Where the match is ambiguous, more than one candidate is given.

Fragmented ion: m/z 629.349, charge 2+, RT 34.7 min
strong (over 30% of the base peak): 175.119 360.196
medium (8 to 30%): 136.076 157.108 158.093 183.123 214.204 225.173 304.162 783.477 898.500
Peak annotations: 157.108 is y1-H2O | 158.093 is y1-NH3 | 175.119 is y1 | 360.196 is y3 | 783.477 is b7 | 898.500 is b8
First choice: RATLLVEDGQR
Probability: 90%
Mods: none
Elemental formula: C52H92N18O18
Monoisotopic mass: 1256.6837 Da
Intensity explained: 74%
Bond coverage: 3 of 10
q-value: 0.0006
Stretches of unproven order: R1-E7, G9-Q10

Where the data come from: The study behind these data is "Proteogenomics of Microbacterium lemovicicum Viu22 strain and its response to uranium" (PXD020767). Source species: Microbacterium sp. LEw-1055. Experimental condition: strain: Viu22. The digesting enzyme was trypsin. MS instrument: Q Exactive HF.